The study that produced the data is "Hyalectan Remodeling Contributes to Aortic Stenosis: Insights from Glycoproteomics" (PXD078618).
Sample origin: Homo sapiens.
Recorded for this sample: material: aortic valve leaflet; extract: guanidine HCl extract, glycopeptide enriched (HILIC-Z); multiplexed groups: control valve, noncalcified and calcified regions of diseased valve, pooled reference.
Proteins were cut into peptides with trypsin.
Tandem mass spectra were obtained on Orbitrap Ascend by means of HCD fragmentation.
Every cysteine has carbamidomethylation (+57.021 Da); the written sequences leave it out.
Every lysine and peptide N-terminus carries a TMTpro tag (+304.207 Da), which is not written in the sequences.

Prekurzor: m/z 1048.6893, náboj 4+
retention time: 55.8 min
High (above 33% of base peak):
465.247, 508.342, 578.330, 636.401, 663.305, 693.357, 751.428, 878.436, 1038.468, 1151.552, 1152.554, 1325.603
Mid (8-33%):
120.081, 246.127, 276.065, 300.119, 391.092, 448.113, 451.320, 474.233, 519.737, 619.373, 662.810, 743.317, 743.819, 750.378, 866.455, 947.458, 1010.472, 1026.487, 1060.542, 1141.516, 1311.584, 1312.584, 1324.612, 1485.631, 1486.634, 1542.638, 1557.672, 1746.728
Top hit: CIDGQCICDDGFTGEDCSQLACPSDCN(+0.98)DQGK
Confidence: 99%
PTMs: deamidation on N27
Formula: C153[13C]14H261N43[15N]4O66S6
Explained intensity: 85%
Cleavages seen: 17 of 30
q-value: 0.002
Protein match: Tenascin (TNC, P24821)
Assigned peaks: 451.32 y1 | 508.34 y2 | 636.40 y3 | 751.43 y4 | 866.46 y5 | 1026.49 y6 | 1141.52 y7 | 1325.60 y9 | 663.31 y9^2 | 1485.63 y10 | 743.32 y10^2 | 465.25 b1 | 578.33 b2 | 693.36 b3 | 750.38 b4 | 878.44 b5 | 1038.47 b6 | 1151.55 b7 | 1311.58 b8 | 619.37 y3-NH3 | 1010.47 a6 | 276.07 internal CD | 300.12 internal PSD | 391.09 internal CDD | 448.11 internal CDDG | 120.08 imm F | 743.82 y10^2 iso1 | 1152.55 b7 iso1 | 1312.58 b8 iso1 | 1486.63 y10 iso1